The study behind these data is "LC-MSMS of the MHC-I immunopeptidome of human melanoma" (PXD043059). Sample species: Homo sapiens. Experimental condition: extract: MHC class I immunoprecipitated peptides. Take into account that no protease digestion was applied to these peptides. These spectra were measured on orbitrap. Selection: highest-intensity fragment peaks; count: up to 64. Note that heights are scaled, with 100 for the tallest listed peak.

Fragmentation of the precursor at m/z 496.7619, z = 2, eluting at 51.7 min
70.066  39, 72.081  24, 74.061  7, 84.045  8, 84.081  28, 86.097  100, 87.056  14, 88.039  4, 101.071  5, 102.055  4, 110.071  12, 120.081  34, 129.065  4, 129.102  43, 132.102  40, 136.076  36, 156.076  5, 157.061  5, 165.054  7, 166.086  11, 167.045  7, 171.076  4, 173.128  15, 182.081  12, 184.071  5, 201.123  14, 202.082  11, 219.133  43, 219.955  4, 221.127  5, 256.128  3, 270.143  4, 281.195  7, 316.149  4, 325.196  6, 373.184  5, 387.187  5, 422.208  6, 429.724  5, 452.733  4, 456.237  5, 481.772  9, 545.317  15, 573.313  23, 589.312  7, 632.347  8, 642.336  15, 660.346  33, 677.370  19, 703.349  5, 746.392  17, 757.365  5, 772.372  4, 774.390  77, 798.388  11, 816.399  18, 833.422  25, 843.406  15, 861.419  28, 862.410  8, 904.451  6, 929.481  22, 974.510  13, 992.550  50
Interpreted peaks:
m/z 132.102: y1+
m/z 219.133: y2+
m/z 325.196: b3+
m/z 573.313: b5+
m/z 660.346: b6+
m/z 774.390: b7+
m/z 861.419: b8+
m/z 201.123: y2-H2O+
m/z 316.149: y3-NH3+
m/z 904.451: y8-NH3+
m/z 452.733: y8-NH3++
m/z 642.336: b6-H2O+
m/z 757.365: b7-NH3+
m/z 843.406: b8-H2O+
m/z 422.208: b8-H2O++
m/z 545.317: a5+
m/z 632.347: a6+
m/z 746.392: a7+
m/z 833.422: a8+
m/z 184.071: internal-SN-H2O
m/z 202.082: internal-SN
m/z 589.312: internal-PRTFS
m/z 703.349: internal-PRTFSN
m/z 70.066: imm. P
m/z 74.061: imm. T
m/z 86.097: imm. L/I
m/z 87.056: imm. N
m/z 120.081: imm. F
Possible identities:
1. APRTFSNSL - firm, 99%
Modifications: none; Theoretical neutral mass: 991.5087 Da; Share of listed intensity explained: 58%; Cleavages seen: 5 of 8; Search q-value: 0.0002; Taxon: Homo sapiens